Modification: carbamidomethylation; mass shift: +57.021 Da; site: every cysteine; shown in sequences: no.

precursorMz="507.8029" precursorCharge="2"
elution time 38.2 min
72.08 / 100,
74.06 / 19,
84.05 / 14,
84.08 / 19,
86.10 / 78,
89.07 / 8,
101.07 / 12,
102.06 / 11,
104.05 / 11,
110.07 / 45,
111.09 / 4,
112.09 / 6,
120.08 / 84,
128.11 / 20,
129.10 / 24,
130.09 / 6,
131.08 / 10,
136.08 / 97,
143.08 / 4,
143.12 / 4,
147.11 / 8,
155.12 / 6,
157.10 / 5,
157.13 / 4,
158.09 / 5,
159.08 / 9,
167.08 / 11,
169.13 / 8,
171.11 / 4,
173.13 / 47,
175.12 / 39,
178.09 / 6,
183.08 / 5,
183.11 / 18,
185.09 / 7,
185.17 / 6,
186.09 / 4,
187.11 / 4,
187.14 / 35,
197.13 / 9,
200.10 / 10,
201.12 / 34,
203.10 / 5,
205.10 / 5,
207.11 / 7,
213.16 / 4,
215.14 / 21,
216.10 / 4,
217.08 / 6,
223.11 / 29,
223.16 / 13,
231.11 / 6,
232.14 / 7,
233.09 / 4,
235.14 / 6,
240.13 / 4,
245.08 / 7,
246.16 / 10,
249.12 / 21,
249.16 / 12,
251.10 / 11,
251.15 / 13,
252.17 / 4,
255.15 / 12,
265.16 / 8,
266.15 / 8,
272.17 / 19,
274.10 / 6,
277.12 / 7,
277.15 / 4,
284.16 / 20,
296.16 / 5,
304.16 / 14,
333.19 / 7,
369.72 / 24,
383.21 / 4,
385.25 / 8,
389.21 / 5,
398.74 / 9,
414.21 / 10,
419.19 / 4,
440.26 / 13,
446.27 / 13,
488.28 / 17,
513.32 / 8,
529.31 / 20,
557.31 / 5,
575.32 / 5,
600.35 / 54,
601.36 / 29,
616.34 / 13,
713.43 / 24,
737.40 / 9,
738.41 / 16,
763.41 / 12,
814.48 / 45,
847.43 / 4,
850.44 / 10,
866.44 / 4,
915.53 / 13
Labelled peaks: y1 +R 175.12, y2 +P 272.17, y3 +L 385.25, y4 +Q 513.32, y5 +S 600.35, y6 +L 713.43, y7 +T 814.48, y8 +T 915.53, b2 +VT 201.12, y1-NH3 158.09, y2-NH3 255.15, y7-H2O 2+ 398.74, b2-H2O 183.11, b3-H2O 284.16, a2 173.13, V immonium 72.08, T immonium 74.06, Q-NH3 immonium 84.05, L/I immonium 86.10, Q immonium 101.07, R-NH3 immonium 112.09
Peptide: VTTLSQLPR (0.99)
Modifications: none
Chemical formula: C44H79N13O14
Monoisotopic mass: 1013.5869 Da
Mass error: +4.2 ppm
Intensity explained: 38%
Cleavages seen: 8 of 8
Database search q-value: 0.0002
Protein's organism: Myxococcus xanthus
Neutral mass: 1013.591 Da
Order taken from the database: none

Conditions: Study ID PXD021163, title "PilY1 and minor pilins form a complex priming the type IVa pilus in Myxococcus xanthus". Taxon: Myxococcus xanthus DK 1622. Protein cleavage by trypsin. For these measurements the instrument was Q Exactive.